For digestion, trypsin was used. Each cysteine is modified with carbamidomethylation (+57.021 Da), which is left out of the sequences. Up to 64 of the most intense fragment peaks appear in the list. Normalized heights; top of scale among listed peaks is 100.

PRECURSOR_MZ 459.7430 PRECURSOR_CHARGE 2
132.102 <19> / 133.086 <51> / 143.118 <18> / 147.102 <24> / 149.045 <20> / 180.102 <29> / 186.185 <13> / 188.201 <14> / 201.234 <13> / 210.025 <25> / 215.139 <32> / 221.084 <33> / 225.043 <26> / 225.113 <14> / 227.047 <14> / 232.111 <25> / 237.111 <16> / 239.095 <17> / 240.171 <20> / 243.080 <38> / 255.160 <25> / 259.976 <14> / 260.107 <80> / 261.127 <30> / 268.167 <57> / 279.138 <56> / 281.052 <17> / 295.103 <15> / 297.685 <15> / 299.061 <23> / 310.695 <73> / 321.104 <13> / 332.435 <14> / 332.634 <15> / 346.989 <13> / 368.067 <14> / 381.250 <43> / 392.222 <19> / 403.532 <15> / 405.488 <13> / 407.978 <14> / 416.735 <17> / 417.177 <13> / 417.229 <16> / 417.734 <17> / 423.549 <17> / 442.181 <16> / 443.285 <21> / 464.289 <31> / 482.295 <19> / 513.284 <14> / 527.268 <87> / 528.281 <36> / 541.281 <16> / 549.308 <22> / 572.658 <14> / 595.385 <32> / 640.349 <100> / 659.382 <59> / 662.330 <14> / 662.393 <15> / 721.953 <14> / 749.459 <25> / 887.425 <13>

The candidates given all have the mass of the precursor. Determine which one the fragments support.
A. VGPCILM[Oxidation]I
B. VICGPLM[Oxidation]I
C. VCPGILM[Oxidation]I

C, which is VCPGILM[Oxidation]I. Matched b and y ion counts: 5 for A, 5 for B and 7 for C.

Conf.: 99%
Peak identities: 132.102 y1 | 279.138 y2 | 392.222 y3 | 659.382 y6 | 260.107 b2 | 527.268 b5 | 640.349 b6 | 215.139 y2-CH4SO | 261.127 y2-H2O | 595.385 y6-CH4SO | 232.111 a2 | 268.167 internal PGI | 381.250 internal PGIL